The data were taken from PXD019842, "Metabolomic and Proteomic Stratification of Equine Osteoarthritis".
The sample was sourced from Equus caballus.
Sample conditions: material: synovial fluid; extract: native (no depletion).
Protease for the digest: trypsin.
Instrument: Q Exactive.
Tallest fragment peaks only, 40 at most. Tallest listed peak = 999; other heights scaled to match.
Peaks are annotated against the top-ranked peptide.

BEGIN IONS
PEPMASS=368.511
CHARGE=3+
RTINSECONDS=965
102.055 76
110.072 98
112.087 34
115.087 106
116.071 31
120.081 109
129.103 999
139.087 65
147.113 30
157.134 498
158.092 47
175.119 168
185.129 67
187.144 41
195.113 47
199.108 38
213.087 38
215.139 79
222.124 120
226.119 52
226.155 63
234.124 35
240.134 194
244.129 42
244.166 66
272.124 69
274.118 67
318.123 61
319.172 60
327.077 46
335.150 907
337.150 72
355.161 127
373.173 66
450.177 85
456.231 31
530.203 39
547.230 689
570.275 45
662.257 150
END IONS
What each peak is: 102.055 is imm. E; 112.087 is imm. R-NH3; 157.134 is a2; 158.092 is y1-NH3; 175.119 is y1; 185.129 is b2; 213.087 is internal-DP; 244.129 is internal-KD; 274.118 is y4++; 318.123 is y2-NH3; 335.150 is y2; 355.161 is internal-EKD-H2O; 373.173 is internal-EKD; 450.177 is y3; 530.203 is y4-NH3; 547.230 is y4; 662.257 is y5
Peptide matches:
- ALEKDPDC(+57.02)R - 99%
Molecular formula: C44H74N14O17S
Monoisotopic mass: 1102.5077 Da
Share of listed intensity explained: 56%
Bond coverage: 6 of 8
Precursor neutral mass: 1102.511 Da
Residues the ladder does not order: A1-L2, E3-K4